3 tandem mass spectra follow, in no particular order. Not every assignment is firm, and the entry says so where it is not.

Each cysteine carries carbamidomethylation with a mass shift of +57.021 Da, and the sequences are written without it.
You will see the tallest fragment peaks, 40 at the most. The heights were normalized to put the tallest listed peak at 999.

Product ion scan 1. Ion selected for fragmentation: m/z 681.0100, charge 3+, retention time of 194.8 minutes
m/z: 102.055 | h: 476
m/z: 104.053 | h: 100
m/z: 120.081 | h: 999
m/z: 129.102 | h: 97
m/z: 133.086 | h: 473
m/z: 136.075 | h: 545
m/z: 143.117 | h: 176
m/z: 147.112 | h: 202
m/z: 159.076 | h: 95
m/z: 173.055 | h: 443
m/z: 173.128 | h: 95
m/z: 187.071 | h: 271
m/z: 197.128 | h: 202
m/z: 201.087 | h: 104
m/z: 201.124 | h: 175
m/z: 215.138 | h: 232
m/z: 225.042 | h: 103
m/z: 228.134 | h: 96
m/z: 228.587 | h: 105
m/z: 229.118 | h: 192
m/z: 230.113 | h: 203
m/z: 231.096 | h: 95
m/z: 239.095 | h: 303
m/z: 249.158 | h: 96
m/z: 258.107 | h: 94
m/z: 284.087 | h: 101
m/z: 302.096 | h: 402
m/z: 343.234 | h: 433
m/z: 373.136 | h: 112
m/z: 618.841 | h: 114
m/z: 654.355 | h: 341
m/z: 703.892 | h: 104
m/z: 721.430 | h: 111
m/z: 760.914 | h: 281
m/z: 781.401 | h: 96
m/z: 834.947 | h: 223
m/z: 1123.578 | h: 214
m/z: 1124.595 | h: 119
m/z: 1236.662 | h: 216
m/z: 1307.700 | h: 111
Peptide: DGEAFNVALCELAGHLPVK picked at isotope +1 (0.80); or DGEAFN[+0.9840]VALCELAGHLPVK (0.10)
Annotated peaks (top candidate): 102.055 immonium E, 120.081 immonium F, 129.102 y(1)-18, 147.112 y(1), 159.076 GE-28 internal, 173.055 b(2), 187.071 GE internal, 197.128 PV internal, 201.087 EA internal, 258.107 GEA internal, 284.087 b(3)-18, 302.096 b(3), 343.234 y(3), 373.136 b(4), 618.841 y(11)^2, 654.355 y(12)^2, 703.892 y(13)^2, 721.430 y(7), 760.914 y(14)^2, 1123.578 y(10), 1236.662 y(11), 1307.700 y(12)

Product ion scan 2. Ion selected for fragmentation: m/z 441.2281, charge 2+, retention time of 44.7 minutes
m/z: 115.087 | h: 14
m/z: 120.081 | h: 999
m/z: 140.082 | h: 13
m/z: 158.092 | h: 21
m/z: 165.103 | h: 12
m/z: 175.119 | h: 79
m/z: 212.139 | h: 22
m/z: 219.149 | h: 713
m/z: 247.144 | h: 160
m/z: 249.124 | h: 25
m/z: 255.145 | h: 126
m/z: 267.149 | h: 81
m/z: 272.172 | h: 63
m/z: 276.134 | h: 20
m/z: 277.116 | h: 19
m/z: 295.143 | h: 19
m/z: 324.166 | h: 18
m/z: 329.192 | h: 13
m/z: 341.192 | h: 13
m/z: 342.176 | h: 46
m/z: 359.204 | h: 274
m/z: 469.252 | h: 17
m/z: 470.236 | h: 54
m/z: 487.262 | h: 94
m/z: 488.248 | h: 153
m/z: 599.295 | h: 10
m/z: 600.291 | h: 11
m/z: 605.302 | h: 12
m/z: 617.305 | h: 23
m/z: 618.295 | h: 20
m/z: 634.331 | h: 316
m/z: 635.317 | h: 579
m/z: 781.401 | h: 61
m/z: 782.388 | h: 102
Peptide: VFFQ[+0.9840]SPR (0.99)
Mods: deamidation on Q4; Chemical formula: C42H60N10O11; Bond coverage: 6 of 6
Annotated peaks: 120.081 immonium F, 158.092 y(1)-17, 175.119 y(1), 219.149 a(2), 247.144 b(2), 249.124 FQ[+0.9840]-28 internal, 255.145 y(2)-17, 267.149 FF-28 internal, 272.172 y(2), 277.116 FQ[+0.9840] internal, 295.143 FF internal, 341.192 y(3)-18, 342.176 y(3)-17, 359.204 y(3), 470.236 y(4)-18, 488.248 y(4), 617.305 y(5)-18, 635.317 y(5), 782.388 y(6)

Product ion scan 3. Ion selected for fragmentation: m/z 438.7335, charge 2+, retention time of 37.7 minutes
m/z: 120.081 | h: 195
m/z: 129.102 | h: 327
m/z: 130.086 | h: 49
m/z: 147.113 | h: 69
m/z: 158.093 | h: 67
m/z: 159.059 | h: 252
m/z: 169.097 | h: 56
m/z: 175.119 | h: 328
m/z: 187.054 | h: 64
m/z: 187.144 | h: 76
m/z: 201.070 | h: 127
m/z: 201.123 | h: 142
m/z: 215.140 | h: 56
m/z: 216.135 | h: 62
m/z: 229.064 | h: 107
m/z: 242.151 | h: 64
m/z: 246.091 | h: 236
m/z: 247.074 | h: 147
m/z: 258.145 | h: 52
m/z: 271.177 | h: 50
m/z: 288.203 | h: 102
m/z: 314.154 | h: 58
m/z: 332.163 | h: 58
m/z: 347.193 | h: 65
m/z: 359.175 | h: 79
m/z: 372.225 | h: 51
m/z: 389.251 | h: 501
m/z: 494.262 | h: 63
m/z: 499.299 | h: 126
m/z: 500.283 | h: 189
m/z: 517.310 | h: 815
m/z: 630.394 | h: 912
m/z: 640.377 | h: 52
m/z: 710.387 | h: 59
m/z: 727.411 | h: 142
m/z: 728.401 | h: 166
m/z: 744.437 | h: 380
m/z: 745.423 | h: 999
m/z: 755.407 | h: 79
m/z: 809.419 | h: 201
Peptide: MN[+0.9840]LQTLR (0.90); or MNLQTLR picked at isotope +1 (0.05)
Mods: deamidation on N2; Chemical formula: C36H65N11O12S; Bond coverage: 6 of 6
Annotated peaks (top candidate): 158.093 y(1)-17, 175.119 y(1), 187.144 TL-28 internal, 215.140 TL internal, 229.064 b(2)-18, 242.151 LQ internal, 247.074 b(2), 271.177 y(2)-17, 288.203 y(2), 332.163 a(3), 372.225 y(3)-17, 389.251 y(3), 499.299 y(4)-18, 500.283 y(4)-17, 517.310 y(4), 630.394 y(5), 727.411 y(6)-18, 728.401 y(6)-17, 745.423 y(6)

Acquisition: Organism of origin: Homo sapiens. Cleavage enzyme: trypsin. Fragmented using HCD.